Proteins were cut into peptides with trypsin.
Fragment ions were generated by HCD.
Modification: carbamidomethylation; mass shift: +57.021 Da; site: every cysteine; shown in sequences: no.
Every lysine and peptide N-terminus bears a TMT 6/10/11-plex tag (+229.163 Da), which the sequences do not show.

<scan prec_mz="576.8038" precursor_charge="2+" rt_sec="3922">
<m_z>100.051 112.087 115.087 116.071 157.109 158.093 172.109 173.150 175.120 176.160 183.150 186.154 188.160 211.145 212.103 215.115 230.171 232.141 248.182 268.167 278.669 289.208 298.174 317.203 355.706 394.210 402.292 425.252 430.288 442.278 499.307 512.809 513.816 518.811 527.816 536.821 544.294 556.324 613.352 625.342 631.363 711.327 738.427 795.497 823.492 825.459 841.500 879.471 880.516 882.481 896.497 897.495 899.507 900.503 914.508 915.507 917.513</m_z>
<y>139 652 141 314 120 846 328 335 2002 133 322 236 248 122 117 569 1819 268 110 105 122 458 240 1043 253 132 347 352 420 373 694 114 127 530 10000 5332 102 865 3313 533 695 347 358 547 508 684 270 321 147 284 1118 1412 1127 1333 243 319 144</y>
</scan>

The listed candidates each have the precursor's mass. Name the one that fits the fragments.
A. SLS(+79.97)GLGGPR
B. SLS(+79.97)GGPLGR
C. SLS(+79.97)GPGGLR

The answer is SLS(+79.97)GGPLGR, option B. Matching the b and y ions to the spectrum gives 5 for A, 7 for B and 5 for C.

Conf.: 99%
Annotation:
527.816 precursor-H3PO4++
613.352 b5-H3PO4
175.120 y1
230.171 intact tag
317.203 b1
556.324 y6
158.093 y1-NH3
112.087 Imm-R-NH3
215.115 y2-NH3
625.342 y7-H3PO4
823.492 b7-H3PO4
289.208 a1
430.288 b2
442.278 y4
738.427 y8-H3PO4
425.252 y4-NH3
402.292 a2
711.327 b5
183.150 internal PL-CO
232.141 y2
880.516 b8-H3PO4
211.145 internal PL
157.109 y1-H2O
212.103 internal GGP
268.167 internal GPL